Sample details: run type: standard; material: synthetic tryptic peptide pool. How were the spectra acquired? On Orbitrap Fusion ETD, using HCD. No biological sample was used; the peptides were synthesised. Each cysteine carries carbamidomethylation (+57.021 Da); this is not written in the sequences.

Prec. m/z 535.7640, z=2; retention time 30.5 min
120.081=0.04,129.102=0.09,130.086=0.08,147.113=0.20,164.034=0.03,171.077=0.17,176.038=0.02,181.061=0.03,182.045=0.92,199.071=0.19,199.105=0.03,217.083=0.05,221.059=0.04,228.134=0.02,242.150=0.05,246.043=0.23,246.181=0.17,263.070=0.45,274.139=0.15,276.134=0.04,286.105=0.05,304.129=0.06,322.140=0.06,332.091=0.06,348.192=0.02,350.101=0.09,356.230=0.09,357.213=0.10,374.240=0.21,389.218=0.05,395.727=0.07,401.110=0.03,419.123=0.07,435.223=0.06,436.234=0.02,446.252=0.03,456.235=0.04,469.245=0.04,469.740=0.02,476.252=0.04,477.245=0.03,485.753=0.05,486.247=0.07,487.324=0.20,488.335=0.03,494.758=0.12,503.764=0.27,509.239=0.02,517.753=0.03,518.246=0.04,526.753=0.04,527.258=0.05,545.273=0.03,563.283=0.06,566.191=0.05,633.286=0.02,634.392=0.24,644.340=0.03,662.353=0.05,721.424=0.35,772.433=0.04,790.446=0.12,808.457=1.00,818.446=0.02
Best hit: DM[+15.9949]SSFIQVK [very strong]
PTMs: oxidation on M2; Explained intensity: 66%; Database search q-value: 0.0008; Stretches of unproven order: D1-M2
Marked peaks:
imm F	120.08
y1-H2O	129.10
y1-NH3	130.09
y1	147.11
b2-CH4SO	199.07
int. QV	228.13
int. IQ	242.15
y2	246.18
b2	263.07
b3-CH4SO	286.11
int. SSF-H2O	304.13
int. SSF	322.14
b3-H2O	332.09
int. SFI	348.19
b3	350.10
y3-H2O	356.23
y3-NH3	357.21
y3	374.24
int. FIQ	389.22
y7-H2O++	395.73
b4-H2O	419.12
int. SSFI	435.22
y8-H2O++	469.25
y8-NH3++	469.74
int. SFIQ	476.25
y4	487.32
y4 isotope	488.34
precursor-CH4SO++	503.76
precursor-H2O++	526.75
b5-H2O	566.19
b6-CH4SO	633.29
y5	634.39
y6	721.42
y7-H2O	790.45
y7	808.46